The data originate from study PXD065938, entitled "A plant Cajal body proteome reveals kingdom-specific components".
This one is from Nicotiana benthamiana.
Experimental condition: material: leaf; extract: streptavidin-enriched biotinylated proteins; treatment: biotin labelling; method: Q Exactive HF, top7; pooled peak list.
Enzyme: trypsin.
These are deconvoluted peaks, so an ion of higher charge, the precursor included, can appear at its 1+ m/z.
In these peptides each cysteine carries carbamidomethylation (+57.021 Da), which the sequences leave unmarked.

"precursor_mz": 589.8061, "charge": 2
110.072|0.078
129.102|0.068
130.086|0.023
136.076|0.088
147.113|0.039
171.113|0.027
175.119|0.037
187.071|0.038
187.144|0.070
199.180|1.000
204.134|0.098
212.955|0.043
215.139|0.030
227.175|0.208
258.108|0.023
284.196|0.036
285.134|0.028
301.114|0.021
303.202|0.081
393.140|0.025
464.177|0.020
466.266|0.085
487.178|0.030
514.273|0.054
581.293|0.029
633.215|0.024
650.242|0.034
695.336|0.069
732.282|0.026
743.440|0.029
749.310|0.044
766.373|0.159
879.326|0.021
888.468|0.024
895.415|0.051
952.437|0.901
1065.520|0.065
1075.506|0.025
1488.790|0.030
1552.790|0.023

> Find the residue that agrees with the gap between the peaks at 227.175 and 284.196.
The separation is 57.021, consistent with glycine (G) at residue mass 57.021.

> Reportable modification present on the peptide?
No modifications to list.

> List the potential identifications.
LIGEANDYVGK
Probability: 99%

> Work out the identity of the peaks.
m/z 147.113: y1
m/z 204.134: y2
m/z 303.202: y3
m/z 466.266: y4
m/z 581.293: y5
m/z 695.336: y6
m/z 766.373: y7
m/z 895.415: y8
m/z 952.437: y9
m/z 1065.520: y10
m/z 227.175: b2
m/z 284.196: b3
m/z 129.102: y1-H2O
m/z 130.086: y1-NH3
m/z 199.180: a2
m/z 171.113: int. IG
m/z 187.071: int. GE
m/z 258.108: int. GEA
m/z 301.114: int. AND
m/z 393.140: int. NDY
m/z 464.177: int. ANDY
m/z 136.076: immonium Y

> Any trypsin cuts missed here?
None.

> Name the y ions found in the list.
y1, y2, y3, y4, y5, y6, y7, y8, y9 and y10.

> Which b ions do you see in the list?
b2 and b3.